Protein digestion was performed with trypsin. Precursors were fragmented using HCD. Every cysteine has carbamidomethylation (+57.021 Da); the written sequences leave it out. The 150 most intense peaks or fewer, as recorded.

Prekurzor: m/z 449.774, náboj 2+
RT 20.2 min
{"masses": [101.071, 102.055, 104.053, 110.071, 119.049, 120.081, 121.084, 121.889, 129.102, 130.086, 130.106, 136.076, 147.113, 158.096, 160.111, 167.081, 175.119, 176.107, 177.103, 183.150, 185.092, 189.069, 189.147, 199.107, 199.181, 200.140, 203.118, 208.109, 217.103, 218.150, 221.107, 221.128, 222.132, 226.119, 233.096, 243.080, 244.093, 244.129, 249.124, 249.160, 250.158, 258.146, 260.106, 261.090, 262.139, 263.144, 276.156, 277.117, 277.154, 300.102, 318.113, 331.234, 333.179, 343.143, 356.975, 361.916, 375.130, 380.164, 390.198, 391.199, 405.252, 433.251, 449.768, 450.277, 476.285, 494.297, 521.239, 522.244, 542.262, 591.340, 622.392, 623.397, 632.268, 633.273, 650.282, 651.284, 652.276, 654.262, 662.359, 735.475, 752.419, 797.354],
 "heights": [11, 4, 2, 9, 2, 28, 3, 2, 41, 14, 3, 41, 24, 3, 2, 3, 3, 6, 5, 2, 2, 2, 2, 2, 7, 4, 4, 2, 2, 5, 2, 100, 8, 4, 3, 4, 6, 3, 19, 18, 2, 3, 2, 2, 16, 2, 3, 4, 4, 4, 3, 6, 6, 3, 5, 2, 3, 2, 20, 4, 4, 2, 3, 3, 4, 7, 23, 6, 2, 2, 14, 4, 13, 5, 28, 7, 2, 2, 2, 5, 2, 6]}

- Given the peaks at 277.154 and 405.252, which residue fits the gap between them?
  Measured gap 128.098 versus residue mass 128.095: a match to lysine (K).

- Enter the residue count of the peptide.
  7 residues in total.

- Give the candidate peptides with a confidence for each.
  YIKYLAK (high)

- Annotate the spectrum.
  Y immonium 136.076, y1-H2O 129.102, y1 147.113, a2 249.160, y1-NH3 130.086, y5 622.392, y4 494.297, y3 331.234, y6 735.475, y2 218.150, y5 M+1 623.397, y4-H2O 476.285, y2-H2O 200.140, b3 405.252, b2 277.154, y1-H2O M+1 130.106
Likely co-fragmented peptide: TFEMGADK [z=2] - b2 249.124, y2 262.139, y3 333.179, y4 390.198, y5 521.239, y6 650.282, y7 797.354